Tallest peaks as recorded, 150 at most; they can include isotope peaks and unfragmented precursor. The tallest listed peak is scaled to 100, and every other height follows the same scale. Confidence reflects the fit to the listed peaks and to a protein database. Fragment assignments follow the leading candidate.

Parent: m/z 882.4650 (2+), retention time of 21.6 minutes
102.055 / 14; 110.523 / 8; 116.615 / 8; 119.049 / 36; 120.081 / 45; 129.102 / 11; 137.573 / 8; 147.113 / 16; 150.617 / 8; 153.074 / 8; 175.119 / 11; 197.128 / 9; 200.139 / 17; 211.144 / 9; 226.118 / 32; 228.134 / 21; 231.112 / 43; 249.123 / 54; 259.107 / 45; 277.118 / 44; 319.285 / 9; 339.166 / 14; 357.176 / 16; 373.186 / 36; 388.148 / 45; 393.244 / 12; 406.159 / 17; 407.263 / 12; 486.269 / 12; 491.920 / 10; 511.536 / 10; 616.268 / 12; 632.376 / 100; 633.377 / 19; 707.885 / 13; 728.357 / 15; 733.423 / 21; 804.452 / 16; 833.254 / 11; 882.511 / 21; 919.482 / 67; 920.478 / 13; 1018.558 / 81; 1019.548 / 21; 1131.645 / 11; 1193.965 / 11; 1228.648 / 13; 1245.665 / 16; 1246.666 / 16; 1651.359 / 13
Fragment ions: y1 (147.11), y3 (407.26), y5 (632.38), y6 (733.42), y7 (804.45), y8 (919.48), y9 (1018.56), y10 (1131.65), y11 (1245.67), b2 (277.12), b3 (406.16), y1-H2O (129.10), y11-NH3 (1228.65), b2-H2O (259.11), b3-H2O (388.15), b5-NH3 (616.27), b6-H2O (728.36), a1 (102.06), a2 (249.12), int(LN-CO) (200.14), int(PQ) (226.12), int(LN) (228.13), int(ELN-H2O) (339.17), int(ELN) (357.18), int(PQF) (373.19), int(PQFI) (486.27), F immonium (120.08), y5 iso1 (633.38), y8 iso1 (920.48), y11 iso1 (1246.67)
Top hit: EFELNLVDATPQFIK
Conf.: 0.99
Mods: none
Chemical formula: C82H126N18O25
Theoretical neutral mass: 1762.9142 Da
Precursor mass error: +0.7 ppm
Share of listed intensity explained: 75%
Bonds covered: 11 of 14
Protein's organism: Dictyostelium discoideum
Observed mass: 1762.915 Da
Order taken from the database: E1-F2, P11-Q12, F13-I14

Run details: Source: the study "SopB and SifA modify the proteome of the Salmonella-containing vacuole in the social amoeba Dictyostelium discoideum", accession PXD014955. The study's record names Dictyostelium discoideum and Salmonella enterica subsp. enterica serovar Typhimurium str. 14028S. Recorded for this sample: fraction: gel slice 4. The sample was digested using trypsin. Fragment spectra were generated by HCD and measured on Q Exactive.